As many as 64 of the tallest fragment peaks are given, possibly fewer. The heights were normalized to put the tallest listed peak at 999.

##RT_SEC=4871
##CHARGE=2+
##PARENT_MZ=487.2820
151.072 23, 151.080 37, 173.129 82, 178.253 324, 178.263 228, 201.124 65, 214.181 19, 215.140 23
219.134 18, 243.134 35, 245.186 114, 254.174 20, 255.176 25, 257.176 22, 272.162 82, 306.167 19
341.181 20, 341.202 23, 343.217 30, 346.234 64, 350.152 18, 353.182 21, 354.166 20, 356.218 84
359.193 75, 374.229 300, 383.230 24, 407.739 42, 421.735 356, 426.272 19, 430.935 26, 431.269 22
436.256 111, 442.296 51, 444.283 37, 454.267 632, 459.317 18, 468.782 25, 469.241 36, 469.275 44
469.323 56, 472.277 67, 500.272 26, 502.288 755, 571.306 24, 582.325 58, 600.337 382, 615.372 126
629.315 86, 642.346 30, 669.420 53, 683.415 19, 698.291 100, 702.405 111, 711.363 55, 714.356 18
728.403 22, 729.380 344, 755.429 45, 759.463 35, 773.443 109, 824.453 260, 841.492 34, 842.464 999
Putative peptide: SLASIQELL
How sure: high, 99%
Modified residues: none | Calculated monoisotopic mass: 972.5492 Da | Explained intensity: 69% | Backbone bonds with an ion: 7 of 8 | From protein: Heat shock factor protein 1 (HSF1, Q00613) | Position in protein: 435-443 | Protein's organism: Homo sapiens
Fragment annotation: 245.186 = y2 | 374.229 = y3 | 502.288 = y4 | 615.372 = y5 | 702.405 = y6 | 773.443 = y7 | 201.124 = b2 | 272.162 = b3 | 359.193 = b4 | 472.277 = b5 | 600.337 = b6 | 729.380 = b7 | 842.464 = b8 | 356.218 = y3-H2O | 755.429 = y7-H2O | 341.181 = b4-H2O | 454.267 = b5-H2O | 582.325 = b6-H2O | 711.363 = b7-H2O | 824.453 = b8-H2O | 173.129 = a2 | 444.283 = a5 | 215.140 = internal-EL-CO | 243.134 = internal-EL

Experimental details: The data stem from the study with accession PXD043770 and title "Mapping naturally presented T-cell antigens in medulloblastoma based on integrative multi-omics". Origin (species): Homo sapiens. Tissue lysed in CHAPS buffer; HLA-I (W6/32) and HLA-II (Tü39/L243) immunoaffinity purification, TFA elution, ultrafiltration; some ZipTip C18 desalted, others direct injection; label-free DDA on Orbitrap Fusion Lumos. Enzyme: none (no digestion step). The mass spectrometer used was Orbitrap Fusion Lumos, with CID as the fragmentation method.